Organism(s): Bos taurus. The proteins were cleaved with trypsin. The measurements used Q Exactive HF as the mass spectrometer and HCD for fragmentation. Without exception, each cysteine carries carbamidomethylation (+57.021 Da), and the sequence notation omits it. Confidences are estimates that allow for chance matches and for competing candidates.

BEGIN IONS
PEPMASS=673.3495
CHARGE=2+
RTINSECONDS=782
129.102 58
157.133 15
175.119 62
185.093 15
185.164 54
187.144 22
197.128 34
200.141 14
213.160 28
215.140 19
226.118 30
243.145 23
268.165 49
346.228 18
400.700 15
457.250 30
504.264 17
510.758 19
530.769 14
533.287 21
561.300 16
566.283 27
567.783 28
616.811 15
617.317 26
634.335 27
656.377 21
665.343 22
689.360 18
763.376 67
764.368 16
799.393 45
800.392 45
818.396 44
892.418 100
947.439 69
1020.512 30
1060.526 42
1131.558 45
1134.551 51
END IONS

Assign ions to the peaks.
175.119 = y1 | 561.300 = y4 | 689.360 = y5 | 818.396 = y6 | 947.439 = y7 | 1060.526 = y8 | 530.769 = y8^2 | 1131.558 = y9 | 566.283 = y9^2 | 616.811 = y10^2 | 215.140 = b2 | 800.392 = y6-H2O | 400.700 = y6-H2O^2 | 197.128 = b2-H2O | 268.165 = b3-H2O | 187.144 = a2

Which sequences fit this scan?
LTALEEQEKER
Match confidence: 99%
Also possible: -